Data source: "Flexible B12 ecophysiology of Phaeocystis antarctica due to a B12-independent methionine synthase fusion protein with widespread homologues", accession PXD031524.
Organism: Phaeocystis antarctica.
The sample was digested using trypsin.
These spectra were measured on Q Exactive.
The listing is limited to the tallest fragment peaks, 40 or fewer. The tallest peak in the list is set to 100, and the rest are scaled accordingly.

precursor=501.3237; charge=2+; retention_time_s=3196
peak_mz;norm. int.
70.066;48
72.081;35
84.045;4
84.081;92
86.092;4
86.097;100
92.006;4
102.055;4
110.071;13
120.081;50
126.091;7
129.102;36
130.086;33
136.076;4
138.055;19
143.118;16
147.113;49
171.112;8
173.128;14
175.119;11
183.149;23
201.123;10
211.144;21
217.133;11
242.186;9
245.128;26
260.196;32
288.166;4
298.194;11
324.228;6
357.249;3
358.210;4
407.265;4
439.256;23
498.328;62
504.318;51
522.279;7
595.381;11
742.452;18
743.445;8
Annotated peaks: no assignments
Match: no confident match
Observed mass: 1000.633 Da